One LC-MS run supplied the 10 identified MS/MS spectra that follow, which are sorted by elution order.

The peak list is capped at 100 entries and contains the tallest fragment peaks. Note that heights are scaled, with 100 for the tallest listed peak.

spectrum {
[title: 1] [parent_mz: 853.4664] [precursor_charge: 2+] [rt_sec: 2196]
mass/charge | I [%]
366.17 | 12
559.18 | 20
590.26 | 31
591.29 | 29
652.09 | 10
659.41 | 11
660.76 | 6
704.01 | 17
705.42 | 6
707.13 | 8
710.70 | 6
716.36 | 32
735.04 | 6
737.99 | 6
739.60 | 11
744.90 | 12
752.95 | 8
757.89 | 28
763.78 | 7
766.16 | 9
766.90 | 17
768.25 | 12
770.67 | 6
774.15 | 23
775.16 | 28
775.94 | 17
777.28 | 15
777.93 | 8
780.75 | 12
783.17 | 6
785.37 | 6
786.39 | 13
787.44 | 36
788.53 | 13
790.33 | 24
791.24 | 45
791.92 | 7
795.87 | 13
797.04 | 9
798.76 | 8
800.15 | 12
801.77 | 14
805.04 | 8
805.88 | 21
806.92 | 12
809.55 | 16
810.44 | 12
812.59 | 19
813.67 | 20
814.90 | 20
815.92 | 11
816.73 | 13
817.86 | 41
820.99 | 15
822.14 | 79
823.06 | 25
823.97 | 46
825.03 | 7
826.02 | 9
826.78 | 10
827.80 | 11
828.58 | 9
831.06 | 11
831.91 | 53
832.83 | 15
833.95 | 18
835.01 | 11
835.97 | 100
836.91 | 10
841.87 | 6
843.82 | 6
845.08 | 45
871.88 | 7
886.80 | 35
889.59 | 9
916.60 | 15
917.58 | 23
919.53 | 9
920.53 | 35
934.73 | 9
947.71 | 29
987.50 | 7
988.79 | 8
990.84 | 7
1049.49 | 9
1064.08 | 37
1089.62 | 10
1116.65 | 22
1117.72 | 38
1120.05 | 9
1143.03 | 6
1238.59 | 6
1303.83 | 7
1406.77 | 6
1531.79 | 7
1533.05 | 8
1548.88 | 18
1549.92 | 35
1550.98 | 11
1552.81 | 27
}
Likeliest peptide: [TMT6plex]-AK[TMT6plex]EEAEWQTR
Certainty: 0.90
Runners-up: n/a
Precursor error: -1.1 ppm
Organism: Homo sapiens
Marked peaks: b3 at 787.44; y4 at 590.26; y6 at 790.33; b6 at 1116.65; b4 at 916.60; b3 M+1 at 788.53; y7 at 919.53; b9 at 1531.79; b5 at 987.50; b3-NH3 at 770.67

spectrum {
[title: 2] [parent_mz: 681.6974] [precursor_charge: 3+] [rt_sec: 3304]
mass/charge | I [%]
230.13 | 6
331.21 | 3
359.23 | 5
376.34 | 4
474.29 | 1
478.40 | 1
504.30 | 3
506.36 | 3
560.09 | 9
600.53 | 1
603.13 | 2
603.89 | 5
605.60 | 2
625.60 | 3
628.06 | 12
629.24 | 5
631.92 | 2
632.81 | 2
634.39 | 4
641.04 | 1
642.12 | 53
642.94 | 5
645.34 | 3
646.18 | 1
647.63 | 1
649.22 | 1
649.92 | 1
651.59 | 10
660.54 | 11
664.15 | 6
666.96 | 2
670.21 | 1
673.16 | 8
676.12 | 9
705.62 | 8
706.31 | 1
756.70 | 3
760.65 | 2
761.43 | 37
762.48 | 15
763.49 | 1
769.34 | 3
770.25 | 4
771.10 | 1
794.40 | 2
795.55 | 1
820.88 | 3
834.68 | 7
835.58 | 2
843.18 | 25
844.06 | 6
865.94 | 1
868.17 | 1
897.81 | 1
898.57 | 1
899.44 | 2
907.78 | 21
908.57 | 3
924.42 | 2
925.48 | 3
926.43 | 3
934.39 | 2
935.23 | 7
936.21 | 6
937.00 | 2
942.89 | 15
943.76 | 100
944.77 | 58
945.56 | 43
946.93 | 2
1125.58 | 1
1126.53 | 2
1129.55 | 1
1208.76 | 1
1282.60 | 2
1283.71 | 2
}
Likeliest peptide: [TMT6plex]-EFQC[Carbamidomethyl]MK[TMT6plex]PC[Carbamidomethyl]QK[TMT6plex]
Certainty: 0.99
Runners-up: n/a
Precursor error: -0.8 ppm
Organism: Homo sapiens
Marked peaks: b6²⁺ at 642.12; y4 at 761.43; y9²⁺ at 843.18; y4 M+1 at 762.48; y5²⁺ at 560.09; prec-H2O³⁺ at 676.12; y7²⁺ at 705.62; b3 at 634.39; y1 at 376.34; y8²⁺ at 769.34; y6²⁺ at 625.60; b5 at 925.48; a1 at 331.21; b2 at 506.36; y2 at 504.30; b4 at 794.40; b4 M+1 at 795.55

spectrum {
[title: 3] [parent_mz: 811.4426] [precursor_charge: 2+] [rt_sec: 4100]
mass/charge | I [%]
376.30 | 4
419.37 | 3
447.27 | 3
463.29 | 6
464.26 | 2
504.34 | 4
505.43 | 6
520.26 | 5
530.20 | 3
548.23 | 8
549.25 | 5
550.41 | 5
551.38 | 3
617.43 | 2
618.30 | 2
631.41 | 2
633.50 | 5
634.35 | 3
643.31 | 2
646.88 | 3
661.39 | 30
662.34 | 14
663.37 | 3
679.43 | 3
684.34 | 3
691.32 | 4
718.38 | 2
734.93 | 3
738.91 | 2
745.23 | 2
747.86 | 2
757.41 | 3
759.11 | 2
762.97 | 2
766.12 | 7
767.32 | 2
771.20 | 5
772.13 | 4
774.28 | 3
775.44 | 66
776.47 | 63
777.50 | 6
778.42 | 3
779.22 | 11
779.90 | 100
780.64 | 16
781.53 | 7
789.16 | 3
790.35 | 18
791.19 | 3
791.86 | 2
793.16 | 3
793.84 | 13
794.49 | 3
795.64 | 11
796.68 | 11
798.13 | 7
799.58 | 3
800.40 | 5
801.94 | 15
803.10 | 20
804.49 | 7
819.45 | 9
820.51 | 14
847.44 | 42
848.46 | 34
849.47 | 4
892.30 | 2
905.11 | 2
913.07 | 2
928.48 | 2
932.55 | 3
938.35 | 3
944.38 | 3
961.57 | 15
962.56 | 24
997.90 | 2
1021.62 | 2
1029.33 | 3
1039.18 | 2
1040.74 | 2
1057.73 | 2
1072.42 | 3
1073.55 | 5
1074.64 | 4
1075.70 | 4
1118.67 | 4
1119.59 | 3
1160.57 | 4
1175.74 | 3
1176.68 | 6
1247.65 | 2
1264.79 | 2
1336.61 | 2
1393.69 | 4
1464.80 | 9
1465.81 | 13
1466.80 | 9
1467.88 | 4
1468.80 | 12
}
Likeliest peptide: [TMT6plex]-GC[Carbamidomethyl]TLWPQSSK[TMT6plex]
Certainty: 0.99
Runners-up: n/a
Precursor error: +0.4 ppm
Organism: Homo sapiens
Marked peaks: y5 at 775.44; b5 at 847.44; b4 at 661.39; y6 at 961.57; b4 M+1 at 662.34; a5 at 819.45; b3 at 548.23; y2 at 463.29; y3 at 550.41; a3 at 520.26; y1 at 376.30; y5-H2O at 757.41; y8 at 1175.74; b3-H2O at 530.20; b2 at 447.27; b4-H2O at 643.31; y2 M+1 at 464.26

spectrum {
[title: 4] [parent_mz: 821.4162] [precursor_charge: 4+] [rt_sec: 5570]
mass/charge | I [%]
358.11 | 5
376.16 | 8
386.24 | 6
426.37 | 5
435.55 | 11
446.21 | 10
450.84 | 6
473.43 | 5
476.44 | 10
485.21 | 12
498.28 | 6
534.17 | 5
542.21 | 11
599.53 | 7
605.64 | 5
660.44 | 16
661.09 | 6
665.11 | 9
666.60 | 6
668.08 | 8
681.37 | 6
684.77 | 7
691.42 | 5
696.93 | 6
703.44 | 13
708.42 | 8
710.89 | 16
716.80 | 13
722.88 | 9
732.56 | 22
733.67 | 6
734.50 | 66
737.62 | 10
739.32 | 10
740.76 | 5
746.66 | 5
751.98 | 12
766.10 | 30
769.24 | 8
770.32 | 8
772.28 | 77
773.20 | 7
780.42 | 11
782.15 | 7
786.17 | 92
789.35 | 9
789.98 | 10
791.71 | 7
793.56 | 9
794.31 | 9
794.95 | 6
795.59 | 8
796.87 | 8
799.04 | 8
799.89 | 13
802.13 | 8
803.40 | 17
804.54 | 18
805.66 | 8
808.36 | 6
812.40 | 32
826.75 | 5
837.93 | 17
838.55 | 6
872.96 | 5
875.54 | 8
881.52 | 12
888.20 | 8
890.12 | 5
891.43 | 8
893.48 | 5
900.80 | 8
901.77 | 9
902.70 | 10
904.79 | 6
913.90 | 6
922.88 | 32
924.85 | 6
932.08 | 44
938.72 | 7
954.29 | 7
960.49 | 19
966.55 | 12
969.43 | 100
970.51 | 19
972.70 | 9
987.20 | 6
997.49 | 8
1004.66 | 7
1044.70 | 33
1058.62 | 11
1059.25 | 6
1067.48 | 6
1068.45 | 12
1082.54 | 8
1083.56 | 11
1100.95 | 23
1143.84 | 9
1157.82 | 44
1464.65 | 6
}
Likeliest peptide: [TMT6plex]-ASEYITDVHSNDLSTPQILPSNEGVNPR
Certainty: 0.90
Runners-up: n/a
Precursor error: -0.3 ppm
Organism: Homo sapiens
Marked peaks: y9 at 969.43; b15²⁺ at 932.08; b19²⁺ at 1157.82; b17²⁺ at 1044.70; y25³⁺ or b15-H2O²⁺ at 922.88; b18²⁺ at 1100.95; y9 M+1 at 970.51; b13²⁺ at 837.93; y13²⁺ at 710.89; y4 at 485.21; b14²⁺ at 881.52; y5 at 542.21; b5 at 793.56; y10 at 1082.54; y3 at 386.24

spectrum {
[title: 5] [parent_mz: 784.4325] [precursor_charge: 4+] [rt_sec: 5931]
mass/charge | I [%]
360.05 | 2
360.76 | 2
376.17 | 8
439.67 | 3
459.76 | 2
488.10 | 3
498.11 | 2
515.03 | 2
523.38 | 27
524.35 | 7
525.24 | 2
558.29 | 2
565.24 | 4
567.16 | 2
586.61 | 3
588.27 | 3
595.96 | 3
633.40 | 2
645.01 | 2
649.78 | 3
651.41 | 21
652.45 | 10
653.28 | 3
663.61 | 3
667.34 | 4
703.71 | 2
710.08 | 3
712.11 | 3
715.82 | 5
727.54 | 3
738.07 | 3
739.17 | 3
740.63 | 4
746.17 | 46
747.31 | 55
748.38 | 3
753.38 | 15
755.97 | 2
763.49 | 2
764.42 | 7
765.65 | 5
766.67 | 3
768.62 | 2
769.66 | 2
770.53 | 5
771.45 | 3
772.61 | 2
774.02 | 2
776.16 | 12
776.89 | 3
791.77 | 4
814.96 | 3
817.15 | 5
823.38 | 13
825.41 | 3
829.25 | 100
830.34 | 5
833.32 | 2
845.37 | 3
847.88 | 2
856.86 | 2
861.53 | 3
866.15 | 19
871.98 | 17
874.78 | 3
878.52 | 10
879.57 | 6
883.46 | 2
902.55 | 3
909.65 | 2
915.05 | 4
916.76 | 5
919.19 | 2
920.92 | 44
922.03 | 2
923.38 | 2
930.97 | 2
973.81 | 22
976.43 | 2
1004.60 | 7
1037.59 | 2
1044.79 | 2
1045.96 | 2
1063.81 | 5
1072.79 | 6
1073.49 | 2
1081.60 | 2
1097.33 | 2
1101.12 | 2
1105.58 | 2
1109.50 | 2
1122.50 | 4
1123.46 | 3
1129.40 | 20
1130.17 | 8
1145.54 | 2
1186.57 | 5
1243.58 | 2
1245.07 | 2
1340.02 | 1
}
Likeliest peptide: [TMT6plex]-GTMSLQAGASK[TMT6plex]PDENPTINLQFK[TMT6plex]
Certainty: 0.99
Runners-up: n/a
Precursor error: -1.3 ppm
Organism: Homo sapiens
Marked peaks: b11²⁺ at 746.17; y2 at 523.38; b15²⁺ at 973.81; y3 at 651.41; b18²⁺ at 1129.40; y12²⁺ at 823.38; y5 at 878.52; y3 M+1 at 652.45; y1 at 376.17; y4 at 764.42; y2 M+1 at 524.35; y5 M+1 at 879.57; b4-H2O at 588.27; y5-NH3 at 861.53; y3-H2O at 633.40

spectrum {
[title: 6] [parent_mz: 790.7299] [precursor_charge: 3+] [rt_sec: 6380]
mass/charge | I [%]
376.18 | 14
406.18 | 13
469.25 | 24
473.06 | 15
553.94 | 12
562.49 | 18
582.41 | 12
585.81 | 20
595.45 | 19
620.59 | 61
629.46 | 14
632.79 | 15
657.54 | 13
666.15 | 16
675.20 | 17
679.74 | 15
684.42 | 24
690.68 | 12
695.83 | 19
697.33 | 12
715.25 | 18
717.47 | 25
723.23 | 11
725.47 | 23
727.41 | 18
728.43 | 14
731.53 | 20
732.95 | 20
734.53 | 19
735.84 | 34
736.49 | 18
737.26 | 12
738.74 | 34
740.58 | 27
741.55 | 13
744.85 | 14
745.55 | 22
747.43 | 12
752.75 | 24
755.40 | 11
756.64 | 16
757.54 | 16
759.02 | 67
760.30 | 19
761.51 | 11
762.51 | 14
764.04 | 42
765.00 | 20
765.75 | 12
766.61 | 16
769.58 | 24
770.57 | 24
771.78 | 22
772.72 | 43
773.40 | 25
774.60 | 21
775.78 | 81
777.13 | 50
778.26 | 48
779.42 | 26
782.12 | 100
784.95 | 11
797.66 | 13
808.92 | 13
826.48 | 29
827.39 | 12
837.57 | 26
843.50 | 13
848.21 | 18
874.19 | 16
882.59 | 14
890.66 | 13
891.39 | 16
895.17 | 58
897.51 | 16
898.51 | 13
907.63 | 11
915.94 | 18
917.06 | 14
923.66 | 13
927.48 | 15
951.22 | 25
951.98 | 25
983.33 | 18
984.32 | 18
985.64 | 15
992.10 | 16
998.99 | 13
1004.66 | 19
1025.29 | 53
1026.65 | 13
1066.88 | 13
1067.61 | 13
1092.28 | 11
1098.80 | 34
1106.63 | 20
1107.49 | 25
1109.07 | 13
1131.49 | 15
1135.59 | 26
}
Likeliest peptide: [TMT6plex]-QQLQVTGDASESAEDIFFR
Certainty: 0.90
Runners-up: n/a
Precursor error: -1.0 ppm
Organism: Homo sapiens
Marked peaks: b10-H2O²⁺ at 620.59; b15²⁺ at 895.17; b17²⁺ at 1025.29; y14²⁺ or b13²⁺ at 772.72; b13-H2O²⁺ or y14-H2O²⁺ at 764.04; b18²⁺ at 1098.80; y6 or b5 at 826.48; b14²⁺ at 837.57; y3 at 469.25; b9²⁺ at 585.81; b4 at 727.41; y7 at 897.51; b6 at 927.48; b10²⁺ at 629.46; y4 at 582.41; y5 at 697.33

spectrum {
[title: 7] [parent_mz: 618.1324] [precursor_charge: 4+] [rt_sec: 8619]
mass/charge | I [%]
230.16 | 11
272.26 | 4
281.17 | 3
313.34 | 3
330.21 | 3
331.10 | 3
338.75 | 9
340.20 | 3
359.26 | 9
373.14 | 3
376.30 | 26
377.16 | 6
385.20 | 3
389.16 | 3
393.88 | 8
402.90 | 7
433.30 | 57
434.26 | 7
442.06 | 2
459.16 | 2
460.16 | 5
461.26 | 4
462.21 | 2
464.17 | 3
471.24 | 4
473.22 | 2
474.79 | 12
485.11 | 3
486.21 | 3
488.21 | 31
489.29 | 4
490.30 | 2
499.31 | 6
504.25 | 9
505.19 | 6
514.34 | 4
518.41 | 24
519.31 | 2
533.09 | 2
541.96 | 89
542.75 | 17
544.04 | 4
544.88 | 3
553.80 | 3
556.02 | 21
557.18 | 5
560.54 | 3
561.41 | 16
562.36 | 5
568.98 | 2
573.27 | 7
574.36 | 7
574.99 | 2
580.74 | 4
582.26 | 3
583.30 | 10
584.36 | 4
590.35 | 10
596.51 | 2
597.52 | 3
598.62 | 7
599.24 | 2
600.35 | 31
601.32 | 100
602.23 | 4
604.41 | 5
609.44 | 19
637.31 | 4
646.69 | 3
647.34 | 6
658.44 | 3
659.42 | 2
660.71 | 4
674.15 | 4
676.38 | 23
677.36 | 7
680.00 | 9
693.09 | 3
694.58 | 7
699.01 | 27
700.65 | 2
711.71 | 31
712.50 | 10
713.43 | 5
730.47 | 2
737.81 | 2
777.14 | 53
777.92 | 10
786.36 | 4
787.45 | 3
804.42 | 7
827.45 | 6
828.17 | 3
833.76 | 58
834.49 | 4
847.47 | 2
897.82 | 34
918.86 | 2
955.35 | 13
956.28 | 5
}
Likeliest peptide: [TMT6plex]-VLGLIK[TMT6plex]PLEMLQDQGK[TMT6plex]
Certainty: 0.99
Runners-up: n/a
Precursor error: -0.2 ppm
Organism: Homo sapiens
Marked peaks: b6²⁺ at 541.96; b11²⁺ at 833.76; y2 at 433.30; b10²⁺ at 777.14; b12²⁺ at 897.82; b9²⁺ at 711.71; y1 at 376.30; y4 at 676.38; y3 at 561.41; b13²⁺ at 955.35; b7²⁺ at 590.35; y1-NH3 at 359.26; y4²⁺ at 338.75; y2 M+1 at 434.26; y5 at 804.42; y4 M+1 at 677.36; y1 M+1 at 377.16; b3 at 499.31; y3 M+1 at 562.36

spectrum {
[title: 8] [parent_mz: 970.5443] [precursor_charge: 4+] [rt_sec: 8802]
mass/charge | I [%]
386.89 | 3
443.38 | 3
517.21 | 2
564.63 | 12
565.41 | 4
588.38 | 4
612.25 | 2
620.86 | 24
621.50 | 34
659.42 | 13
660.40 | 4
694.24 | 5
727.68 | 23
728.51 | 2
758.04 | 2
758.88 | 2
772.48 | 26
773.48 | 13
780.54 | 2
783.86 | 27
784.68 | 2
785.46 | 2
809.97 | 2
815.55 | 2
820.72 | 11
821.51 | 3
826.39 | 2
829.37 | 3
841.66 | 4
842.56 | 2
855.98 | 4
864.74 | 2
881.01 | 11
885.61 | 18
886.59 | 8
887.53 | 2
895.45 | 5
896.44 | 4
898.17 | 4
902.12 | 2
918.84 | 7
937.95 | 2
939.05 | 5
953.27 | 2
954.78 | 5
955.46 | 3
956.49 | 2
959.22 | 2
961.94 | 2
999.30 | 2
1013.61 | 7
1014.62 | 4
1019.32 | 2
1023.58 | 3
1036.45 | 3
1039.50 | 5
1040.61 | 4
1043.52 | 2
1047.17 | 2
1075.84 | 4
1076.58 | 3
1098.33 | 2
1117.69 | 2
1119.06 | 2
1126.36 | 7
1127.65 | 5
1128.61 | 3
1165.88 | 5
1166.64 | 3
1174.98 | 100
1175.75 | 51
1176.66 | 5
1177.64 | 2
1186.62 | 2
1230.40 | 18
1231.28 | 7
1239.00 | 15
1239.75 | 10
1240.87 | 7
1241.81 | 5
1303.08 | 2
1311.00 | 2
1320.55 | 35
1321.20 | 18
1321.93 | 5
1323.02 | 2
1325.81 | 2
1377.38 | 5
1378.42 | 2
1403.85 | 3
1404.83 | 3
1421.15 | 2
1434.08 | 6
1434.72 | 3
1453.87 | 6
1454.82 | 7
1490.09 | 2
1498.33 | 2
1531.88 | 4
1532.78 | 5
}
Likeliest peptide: [TMT6plex]-STVAALLQNLYQPTGGQLLLDGK[TMT6plex]PLPQYEHR
Certainty: 0.99
Runners-up: n/a
Precursor error: +0.5 ppm
Organism: Homo sapiens
Marked peaks: y19²⁺ at 1174.98; y21²⁺ at 1320.55; y19³⁺ at 783.86; b6 at 772.48; b10²⁺ at 620.86; y10²⁺ at 727.68; b7 at 885.61; y20²⁺ at 1239.00; b6 M+1 at 773.48; b5 at 659.42; b9²⁺ at 564.63; b7 M+1 at 886.59; b8 at 1013.61; y10 M+1 at 1454.82; y10 at 1453.87; b9 at 1127.65; y8 at 1039.50; b5 M+1 at 660.40; b12 at 1531.88; b8 M+1 at 1014.62; b4 at 588.38; y8 M+1 at 1040.61; b11 M+1 at 1404.83; b11 at 1403.85; y6 at 829.37; b9 M+1 at 1128.61; y16²⁺ at 1047.17

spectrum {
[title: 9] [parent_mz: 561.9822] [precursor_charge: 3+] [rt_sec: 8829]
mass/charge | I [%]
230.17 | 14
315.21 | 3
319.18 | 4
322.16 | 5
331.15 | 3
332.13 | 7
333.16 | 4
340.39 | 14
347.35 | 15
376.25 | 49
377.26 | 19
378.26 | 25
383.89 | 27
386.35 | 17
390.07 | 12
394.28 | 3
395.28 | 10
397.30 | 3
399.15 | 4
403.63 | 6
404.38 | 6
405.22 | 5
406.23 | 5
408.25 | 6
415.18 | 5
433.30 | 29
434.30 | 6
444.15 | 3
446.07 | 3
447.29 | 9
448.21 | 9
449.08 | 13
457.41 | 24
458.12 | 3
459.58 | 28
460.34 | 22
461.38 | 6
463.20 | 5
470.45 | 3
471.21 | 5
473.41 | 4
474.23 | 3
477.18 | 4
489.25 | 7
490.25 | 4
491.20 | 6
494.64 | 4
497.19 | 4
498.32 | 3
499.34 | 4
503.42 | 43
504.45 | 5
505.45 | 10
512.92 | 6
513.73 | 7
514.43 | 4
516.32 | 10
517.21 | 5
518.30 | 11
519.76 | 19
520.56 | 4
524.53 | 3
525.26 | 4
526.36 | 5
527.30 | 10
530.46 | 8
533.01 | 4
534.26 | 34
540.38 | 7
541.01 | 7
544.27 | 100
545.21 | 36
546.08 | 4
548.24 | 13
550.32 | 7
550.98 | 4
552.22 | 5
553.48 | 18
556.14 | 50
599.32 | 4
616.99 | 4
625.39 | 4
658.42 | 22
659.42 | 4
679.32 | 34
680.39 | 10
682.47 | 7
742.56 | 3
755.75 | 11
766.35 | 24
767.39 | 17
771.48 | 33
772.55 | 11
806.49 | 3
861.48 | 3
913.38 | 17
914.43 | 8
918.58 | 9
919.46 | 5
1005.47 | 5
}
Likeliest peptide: [TMT6plex]-VLSEIFSPM[Oxidation]LFR
Certainty: 0.90
Runners-up: n/a
Precursor error: -1.2 ppm
Organism: Homo sapiens
Marked peaks: prec-H2O³⁺ at 556.14; b7²⁺ at 503.42; y5 at 679.32; b5 at 771.48; y6²⁺ at 383.89; y7²⁺ at 457.41; y6 at 766.35; b4 at 658.42; y7 at 913.38; b5²⁺ at 386.35; y5²⁺ at 340.39; b5 M+1 at 772.55; y5 M+1 at 680.39; y7-H2O²⁺ at 448.21; b6 at 918.58; y7 M+1 at 914.43; y8²⁺ at 513.73; b7 at 1005.47; b6 M+1 at 919.46; y2 at 322.16; b4 M+1 at 659.42

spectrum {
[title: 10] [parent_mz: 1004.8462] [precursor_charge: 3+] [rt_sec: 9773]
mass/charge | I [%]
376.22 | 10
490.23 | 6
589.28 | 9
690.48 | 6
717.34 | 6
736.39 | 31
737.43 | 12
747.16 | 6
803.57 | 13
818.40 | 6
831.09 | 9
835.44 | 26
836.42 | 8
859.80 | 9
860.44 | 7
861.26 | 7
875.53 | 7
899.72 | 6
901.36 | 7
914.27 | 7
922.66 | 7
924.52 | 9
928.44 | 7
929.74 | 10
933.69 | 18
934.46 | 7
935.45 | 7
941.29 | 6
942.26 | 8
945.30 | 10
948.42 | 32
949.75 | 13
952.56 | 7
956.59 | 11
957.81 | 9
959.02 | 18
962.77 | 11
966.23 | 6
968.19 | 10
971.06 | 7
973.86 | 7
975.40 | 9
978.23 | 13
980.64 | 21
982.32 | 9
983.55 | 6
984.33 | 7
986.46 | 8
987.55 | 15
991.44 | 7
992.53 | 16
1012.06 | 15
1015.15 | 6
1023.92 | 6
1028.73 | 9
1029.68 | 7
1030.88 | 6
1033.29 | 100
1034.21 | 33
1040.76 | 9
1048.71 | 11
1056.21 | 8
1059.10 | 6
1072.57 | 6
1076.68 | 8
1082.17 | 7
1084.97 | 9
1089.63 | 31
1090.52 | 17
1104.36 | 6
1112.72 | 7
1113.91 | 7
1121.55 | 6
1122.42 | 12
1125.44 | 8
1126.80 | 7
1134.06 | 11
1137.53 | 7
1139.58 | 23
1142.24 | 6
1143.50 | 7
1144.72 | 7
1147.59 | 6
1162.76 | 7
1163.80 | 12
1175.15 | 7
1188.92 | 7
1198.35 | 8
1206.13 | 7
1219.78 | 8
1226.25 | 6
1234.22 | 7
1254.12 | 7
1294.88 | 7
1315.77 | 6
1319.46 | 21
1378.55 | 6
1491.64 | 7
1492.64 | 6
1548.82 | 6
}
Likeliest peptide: [Acetyl]-METAEK[TMT6plex]EC[Carbamidomethyl]GALGGLFQAIVNDMK[TMT6plex]
Certainty: 0.99
Runners-up: n/a
Precursor error: -0.1 ppm
Organism: Homo sapiens
Marked peaks: b17²⁺ at 1033.29; y6 at 948.42; y4 at 736.39; b18²⁺ at 1089.63; y5 at 835.44; b19²⁺ at 1139.58; b22²⁺ at 1319.46; b15²⁺ at 933.69; b13²⁺ at 803.57; y4 M+1 at 737.43; y1 at 376.22; b14²⁺ at 859.80; b15-H2O²⁺ at 924.52; y5 M+1 at 836.42; y9 at 1294.88; b11 at 1491.64; y8 at 1147.59; b11 M+1 at 1492.64; b10 at 1378.55; b12 at 1548.82; b7-H2O at 1072.57

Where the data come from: The sample derives from Homo sapiens. Sample details: fraction: 17. Proteins were proteolysed with trypsin. Measured on Orbitrap Fusion Lumos (CID). Fragment masses are of low resolution, good to about 0.5 m/z.